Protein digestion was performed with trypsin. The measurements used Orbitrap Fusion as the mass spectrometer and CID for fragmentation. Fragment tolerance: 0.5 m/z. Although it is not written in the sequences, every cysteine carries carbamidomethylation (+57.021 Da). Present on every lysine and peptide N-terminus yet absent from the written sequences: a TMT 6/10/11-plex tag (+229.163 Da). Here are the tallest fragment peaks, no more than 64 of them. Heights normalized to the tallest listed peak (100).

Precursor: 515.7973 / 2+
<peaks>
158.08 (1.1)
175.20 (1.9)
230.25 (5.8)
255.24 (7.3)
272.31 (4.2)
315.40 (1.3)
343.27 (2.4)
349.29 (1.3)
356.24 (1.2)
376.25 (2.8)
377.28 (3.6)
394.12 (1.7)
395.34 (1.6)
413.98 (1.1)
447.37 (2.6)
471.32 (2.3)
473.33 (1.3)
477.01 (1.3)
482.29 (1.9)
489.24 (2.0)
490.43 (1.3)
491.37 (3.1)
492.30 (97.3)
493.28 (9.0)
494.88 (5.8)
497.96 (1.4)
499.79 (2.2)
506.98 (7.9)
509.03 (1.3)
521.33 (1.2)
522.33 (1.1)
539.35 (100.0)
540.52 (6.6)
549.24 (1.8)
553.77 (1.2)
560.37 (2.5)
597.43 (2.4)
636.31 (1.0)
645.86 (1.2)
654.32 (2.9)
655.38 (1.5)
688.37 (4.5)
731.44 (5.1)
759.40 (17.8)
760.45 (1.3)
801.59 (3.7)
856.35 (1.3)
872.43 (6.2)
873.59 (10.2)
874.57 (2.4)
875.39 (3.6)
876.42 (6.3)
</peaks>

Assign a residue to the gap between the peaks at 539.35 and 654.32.
gap=114.97; residue=aspartate (D); residue mass=115.03

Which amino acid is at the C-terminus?
The residue is arginine (R).

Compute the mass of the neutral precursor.
1029.580 Da, the result of (m/z minus 1.00728) times 2.

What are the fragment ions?
272.31 [y2 +PR] | 539.35 [y5 +GPI] | 654.32 [y6 +D] | 377.28 [b1 +F] | 492.30 [b2 +D] | 759.40 [b5 +GPI] | 255.24 [y2-NH3] | 731.44 [a5] | 506.98 [prec-H2O++] | 493.28 [b2 isotope] | 540.52 [y5 isotope] | 655.38 [y6 isotope] | 760.45 [b5 isotope]

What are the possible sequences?
1. FDGPIPR [0.99]

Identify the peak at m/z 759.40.
The peak at m/z 759.40 comes from b5, that is, the first 5 residues (FDGPI), charge 1+.